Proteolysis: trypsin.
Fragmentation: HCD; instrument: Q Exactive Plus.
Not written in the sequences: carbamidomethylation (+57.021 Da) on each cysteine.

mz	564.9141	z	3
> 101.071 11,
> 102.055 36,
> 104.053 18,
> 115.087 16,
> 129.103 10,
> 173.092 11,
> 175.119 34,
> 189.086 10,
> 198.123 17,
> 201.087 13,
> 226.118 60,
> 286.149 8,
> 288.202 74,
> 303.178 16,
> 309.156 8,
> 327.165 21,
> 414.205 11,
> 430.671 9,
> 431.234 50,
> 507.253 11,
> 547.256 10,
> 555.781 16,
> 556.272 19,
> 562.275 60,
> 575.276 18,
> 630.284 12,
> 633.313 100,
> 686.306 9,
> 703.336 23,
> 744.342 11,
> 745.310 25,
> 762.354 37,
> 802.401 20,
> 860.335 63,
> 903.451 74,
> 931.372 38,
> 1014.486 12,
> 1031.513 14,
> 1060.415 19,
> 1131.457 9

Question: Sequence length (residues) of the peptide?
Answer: The peptide has 14 residues.

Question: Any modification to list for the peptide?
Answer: No reportable modification.

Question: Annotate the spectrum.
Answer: y1 +R (175.119), y2 +Q (303.178), y3 +Q (431.234), y4 +M (562.275), y5 +A (633.313), y6 +E (762.354), b5 (630.284), b6 +D (745.310), b7 +D (860.335), b7(2+) (430.671), b8 +A (931.372), b9 +E (1060.415), b10 +A (1131.457), y2-NH3 (286.149), y3-NH3 (414.205), y6-H2O (744.342), a2 (189.086), internal AE-CO (173.092), internal AE (201.087), imm Q (101.071), imm E (102.055), imm M (104.053)

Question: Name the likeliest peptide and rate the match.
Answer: DTRQEDDAEAMQQR - high, 99%

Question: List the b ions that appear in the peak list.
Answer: b5, b6, b7, b8, b9 and b10.

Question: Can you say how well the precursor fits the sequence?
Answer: The error is +2.1 ppm, given a calculated m/z of 564.9129.